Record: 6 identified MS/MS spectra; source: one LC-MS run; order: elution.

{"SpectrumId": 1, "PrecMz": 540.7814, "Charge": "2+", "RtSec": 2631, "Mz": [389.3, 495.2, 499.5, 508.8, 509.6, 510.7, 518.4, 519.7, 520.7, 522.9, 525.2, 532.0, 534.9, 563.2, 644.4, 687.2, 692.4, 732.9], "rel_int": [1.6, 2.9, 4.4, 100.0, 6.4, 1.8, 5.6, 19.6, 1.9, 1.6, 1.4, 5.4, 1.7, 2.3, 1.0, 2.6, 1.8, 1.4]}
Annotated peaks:
518.4,y4
563.2,b3
532.0,prec-H2O(2+)
First choice: [+229.1629]-M[+15.9949]ADELTR
Confidence in the match: very likely, 90%
PTMs: a TMT 6/10/11-plex tag on the N-terminus and oxidation on M1; Chemical formula: C41[13C]4H78N11[15N]O16S; Backbone bonds with an ion: 1 of 6; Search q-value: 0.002

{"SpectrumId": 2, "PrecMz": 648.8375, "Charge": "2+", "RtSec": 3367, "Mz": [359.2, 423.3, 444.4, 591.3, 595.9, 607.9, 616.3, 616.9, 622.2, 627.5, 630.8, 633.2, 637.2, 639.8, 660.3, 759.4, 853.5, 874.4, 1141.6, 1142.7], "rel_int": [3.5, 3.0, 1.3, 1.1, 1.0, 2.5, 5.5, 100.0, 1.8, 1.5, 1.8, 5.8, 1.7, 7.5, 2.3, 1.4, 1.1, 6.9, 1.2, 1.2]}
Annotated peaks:
423.3,y3
660.3,b4
759.4,b5
874.4,b6
639.8,prec-H2O(2+)
First choice: [+229.1629]-TISEVDM[+15.9949]TR
Confidence in the match: very likely, 90%
PTMs: a TMT 6/10/11-plex tag on the N-terminus and oxidation on M7; Chemical formula: C50[13C]4H94N13[15N]O20S; Backbone bonds with an ion: 3 of 8; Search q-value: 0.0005

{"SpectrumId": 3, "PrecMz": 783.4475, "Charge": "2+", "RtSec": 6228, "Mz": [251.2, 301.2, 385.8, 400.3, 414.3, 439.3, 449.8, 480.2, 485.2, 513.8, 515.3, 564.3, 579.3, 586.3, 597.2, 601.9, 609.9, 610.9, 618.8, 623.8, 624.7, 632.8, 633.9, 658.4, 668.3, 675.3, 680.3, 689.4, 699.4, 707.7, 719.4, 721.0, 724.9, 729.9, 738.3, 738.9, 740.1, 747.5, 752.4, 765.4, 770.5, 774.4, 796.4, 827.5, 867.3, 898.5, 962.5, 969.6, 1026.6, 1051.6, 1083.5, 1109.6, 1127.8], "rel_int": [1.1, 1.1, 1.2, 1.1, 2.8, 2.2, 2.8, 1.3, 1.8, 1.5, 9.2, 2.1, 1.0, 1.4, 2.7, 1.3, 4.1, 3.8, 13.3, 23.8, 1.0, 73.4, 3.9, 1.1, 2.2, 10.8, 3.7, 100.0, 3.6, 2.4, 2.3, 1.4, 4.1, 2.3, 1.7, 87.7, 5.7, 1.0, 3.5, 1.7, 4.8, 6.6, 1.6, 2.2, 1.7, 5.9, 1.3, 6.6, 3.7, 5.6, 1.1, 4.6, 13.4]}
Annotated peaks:
439.3,y4
668.3,y7
1051.6,y12
515.3,b3
699.4,b5
770.5,b6
827.5,b7
898.5,b8
969.6,b9
1026.6,b10
1127.8,b11
632.8,b12(2+)
689.4,b13(2+)
738.9,b14(2+)
752.4,b6-H2O
1109.6,b11-H2O
774.4,prec-H2O(2+)
First choice: [+229.1629]-AVDALAGAAGTHIVA
Confidence in the match: near certain, 99%
PTMs: a TMT 6/10/11-plex tag on the N-terminus; Chemical formula: C66[13C]4H117N18[15N]O21; Backbone bonds with an ion: 11 of 14; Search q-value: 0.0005

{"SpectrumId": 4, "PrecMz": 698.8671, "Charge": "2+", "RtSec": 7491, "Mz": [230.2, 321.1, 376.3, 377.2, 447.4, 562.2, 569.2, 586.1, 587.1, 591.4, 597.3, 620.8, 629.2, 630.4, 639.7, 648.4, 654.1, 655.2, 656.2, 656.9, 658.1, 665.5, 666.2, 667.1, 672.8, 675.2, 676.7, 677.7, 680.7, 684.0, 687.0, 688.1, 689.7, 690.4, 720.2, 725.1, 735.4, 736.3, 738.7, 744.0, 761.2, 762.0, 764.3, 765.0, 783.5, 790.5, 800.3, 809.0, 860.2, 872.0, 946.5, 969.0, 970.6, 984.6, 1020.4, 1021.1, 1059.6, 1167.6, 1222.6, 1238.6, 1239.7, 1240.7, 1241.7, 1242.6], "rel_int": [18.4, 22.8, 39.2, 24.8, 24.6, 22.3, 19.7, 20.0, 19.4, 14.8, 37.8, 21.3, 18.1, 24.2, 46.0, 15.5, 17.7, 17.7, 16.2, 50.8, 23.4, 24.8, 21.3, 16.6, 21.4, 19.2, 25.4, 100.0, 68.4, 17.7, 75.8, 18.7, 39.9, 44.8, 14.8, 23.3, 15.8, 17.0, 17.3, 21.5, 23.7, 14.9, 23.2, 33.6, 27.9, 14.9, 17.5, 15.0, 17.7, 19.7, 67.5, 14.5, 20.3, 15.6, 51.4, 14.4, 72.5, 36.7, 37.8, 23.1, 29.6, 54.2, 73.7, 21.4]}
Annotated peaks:
1020.4,y7
597.3,b3
783.5,b4
946.5,b5
1059.6,b6
1222.6,b7
321.1,y2-NH3
689.7,prec-H2O(2+)
First choice: [+229.1629]-FGYWYLYR
Confidence in the match: near certain, 99%
PTMs: a TMT 6/10/11-plex tag on the N-terminus; Chemical formula: C69[13C]4H94N13[15N]O14; Backbone bonds with an ion: 6 of 7; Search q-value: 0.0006

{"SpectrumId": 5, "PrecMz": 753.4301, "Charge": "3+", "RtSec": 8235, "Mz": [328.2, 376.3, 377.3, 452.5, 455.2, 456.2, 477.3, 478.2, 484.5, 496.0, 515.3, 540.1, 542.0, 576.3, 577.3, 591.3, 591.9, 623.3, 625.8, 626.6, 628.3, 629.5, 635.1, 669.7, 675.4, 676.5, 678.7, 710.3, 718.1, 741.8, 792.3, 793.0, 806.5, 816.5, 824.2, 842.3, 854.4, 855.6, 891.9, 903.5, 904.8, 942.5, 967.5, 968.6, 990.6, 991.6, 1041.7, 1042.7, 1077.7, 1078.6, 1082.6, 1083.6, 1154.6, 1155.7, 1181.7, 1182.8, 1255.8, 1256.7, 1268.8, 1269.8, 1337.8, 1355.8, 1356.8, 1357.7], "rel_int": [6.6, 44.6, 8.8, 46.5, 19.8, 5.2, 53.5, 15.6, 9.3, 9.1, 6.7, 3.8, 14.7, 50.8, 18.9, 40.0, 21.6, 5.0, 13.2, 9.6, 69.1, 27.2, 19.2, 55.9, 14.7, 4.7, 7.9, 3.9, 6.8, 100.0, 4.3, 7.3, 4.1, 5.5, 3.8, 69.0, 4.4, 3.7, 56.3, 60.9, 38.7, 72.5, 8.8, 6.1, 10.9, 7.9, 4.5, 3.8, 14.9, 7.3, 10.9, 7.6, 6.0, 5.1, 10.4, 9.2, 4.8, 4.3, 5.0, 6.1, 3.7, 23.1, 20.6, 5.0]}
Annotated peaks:
376.3,y1
477.3,y2
576.3,y3
675.4,y4
806.5,y5
903.5,y6
452.5,y6(2+)
990.6,y7
496.0,y7(2+)
1077.7,y8
515.3,b3
628.3,b4
854.4,b6
967.5,b7
484.5,b7(2+)
1082.6,b8
542.0,b8(2+)
1181.7,b9
591.3,b9(2+)
1268.8,b10
635.1,b10(2+)
1355.8,b11
842.3,b14(2+)
891.9,b15(2+)
942.5,b16(2+)
625.8,b10-H2O(2+)
377.3,y1+i
478.2,y2+i
577.3,y3+i
629.5,b4+i
676.5,y4+i
968.6,b7+i
991.6,y7+i
1078.6,y8+i
1083.6,b8+i
1182.8,b9+i
1356.8,b11+i
First choice: [+229.1629]-DAVIPEIDVSSPMVVTK[+229.1629]
Confidence in the match: near certain, 99%
PTMs: a TMT 6/10/11-plex tag on the N-terminus and a TMT 6/10/11-plex tag on K17; Chemical formula: C95[13C]8H174N20[15N]2O31S; Backbone bonds with an ion: 13 of 16; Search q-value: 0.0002

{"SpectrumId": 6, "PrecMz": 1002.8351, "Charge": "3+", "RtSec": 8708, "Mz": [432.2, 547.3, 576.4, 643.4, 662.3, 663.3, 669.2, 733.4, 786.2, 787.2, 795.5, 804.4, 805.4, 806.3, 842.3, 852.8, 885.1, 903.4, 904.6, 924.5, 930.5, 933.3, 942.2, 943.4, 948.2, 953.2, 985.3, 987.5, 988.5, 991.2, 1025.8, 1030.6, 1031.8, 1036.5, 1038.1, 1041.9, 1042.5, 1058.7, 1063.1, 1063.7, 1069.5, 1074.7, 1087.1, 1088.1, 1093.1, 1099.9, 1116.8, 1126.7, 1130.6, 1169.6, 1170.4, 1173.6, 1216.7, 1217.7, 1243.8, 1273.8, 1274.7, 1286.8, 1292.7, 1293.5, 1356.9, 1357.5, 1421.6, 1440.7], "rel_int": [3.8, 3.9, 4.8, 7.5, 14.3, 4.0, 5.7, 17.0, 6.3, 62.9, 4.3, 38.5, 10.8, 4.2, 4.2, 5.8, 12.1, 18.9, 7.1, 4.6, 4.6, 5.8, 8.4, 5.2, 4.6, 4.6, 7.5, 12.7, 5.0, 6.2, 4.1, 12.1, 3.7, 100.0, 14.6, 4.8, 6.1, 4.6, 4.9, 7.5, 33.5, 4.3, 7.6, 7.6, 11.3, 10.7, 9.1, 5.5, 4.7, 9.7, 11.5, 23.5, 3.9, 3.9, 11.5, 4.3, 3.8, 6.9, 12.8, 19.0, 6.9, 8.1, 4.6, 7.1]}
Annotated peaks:
576.4,y3
930.5,y7
987.5,y8
1058.7,y9
795.5,b6
924.5,b7
1126.7,b9
1286.8,b10
988.5,y8+i
First choice: [+229.1629]-APGNLLEAMC[+57.0215]C[+57.0215]DGGC[+57.0215]IAGPGSIVTK[+229.1629]
Confidence in the match: very likely, 90%
PTMs: a TMT 6/10/11-plex tag on the N-terminus, carbamidomethylation on C10, carbamidomethylation on C11, carbamidomethylation on C15 and a TMT 6/10/11-plex tag on K25; Chemical formula: C120[13C]8H214N32[15N]2O40S4; Backbone bonds with an ion: 8 of 24; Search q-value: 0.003

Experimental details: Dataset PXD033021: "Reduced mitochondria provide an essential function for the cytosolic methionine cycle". Source species: Paratrimastix pyriformis. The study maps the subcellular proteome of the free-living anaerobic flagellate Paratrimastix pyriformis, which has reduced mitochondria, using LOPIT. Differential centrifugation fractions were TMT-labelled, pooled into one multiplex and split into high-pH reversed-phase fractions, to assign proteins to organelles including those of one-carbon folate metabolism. Sample conditions: material: cells; tmt channels: differential centrifugation subcellular fractions (LOPIT). Digestion protease: trypsin. Mass spectrometer Orbitrap Fusion, fragmentation CID. MS2 resolution: low (0.5 m/z tolerance).